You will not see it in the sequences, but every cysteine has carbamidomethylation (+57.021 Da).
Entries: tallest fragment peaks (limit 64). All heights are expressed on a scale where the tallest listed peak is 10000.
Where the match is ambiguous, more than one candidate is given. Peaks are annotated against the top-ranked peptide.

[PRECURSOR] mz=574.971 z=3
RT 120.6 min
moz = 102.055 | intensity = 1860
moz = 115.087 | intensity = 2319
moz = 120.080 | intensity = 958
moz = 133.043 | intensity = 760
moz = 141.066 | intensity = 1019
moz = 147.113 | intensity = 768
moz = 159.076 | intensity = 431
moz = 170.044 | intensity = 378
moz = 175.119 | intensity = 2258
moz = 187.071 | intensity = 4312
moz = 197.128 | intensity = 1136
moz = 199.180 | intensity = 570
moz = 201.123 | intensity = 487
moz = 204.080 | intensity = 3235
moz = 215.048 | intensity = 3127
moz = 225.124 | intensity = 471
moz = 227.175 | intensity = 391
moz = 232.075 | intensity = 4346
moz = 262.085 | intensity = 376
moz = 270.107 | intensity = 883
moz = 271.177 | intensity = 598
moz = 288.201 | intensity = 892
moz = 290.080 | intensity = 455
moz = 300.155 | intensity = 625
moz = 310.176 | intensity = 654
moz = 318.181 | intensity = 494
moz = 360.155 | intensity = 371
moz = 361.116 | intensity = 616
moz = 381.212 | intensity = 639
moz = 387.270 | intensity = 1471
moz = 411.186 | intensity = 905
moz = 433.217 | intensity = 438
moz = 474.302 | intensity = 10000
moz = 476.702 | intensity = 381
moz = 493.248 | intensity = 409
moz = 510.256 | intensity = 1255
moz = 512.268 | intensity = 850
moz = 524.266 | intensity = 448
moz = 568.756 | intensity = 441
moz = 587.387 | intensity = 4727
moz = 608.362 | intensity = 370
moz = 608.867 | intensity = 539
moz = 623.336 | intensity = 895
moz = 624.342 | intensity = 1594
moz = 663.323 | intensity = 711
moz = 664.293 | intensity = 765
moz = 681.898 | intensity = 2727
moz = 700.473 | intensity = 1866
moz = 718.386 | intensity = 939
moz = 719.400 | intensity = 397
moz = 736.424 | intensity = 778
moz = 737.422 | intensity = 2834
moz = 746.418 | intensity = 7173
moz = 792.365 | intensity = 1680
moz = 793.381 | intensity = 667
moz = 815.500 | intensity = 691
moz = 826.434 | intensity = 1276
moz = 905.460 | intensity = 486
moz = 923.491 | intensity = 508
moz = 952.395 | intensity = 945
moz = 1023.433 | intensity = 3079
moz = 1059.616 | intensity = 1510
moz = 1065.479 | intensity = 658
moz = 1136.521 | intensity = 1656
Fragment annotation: [(175.119, "y1"), (288.201, "y2"), (387.270, "y3"), (474.302, "y4"), (587.387, "y5"), (700.473, "y6"), (815.500, "y7"), (1059.616, "y9"), (608.362, "y10++"), (681.898, "y11++"), (746.418, "y12++"), (826.434, "y13++"), (232.075, "b2"), (361.116, "b3"), (664.293, "b5"), (1023.433, "b8"), (1136.521, "b9"), (568.756, "b9++"), (271.177, "y2-NH3"), (204.080, "a2"), (199.180, "int(LL-CO)"), (201.123, "int(LS)"), (227.175, "int(LL)"), (262.085, "int(CE-CO)"), (290.080, "int(CE)"), (360.155, "int(PFD)"), (433.217, "int(EFR)"), (102.055, "E immonium"), (120.080, "F immonium"), (133.043, "C(cam) immonium"), (608.867, "y10++ M+1")]
Call: ACEFRPFDLLSVLR
Est. probability: 0.99
Also possible: -
Modifications: only the fixed ones
Calculated mass: 1721.8923 Da
Matched intensity: 62%
Stretches of unproven order: P6-F7

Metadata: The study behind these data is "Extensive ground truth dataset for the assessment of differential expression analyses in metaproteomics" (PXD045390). The protease used was trypsin. Setup: Orbitrap Exploris 480, HCD.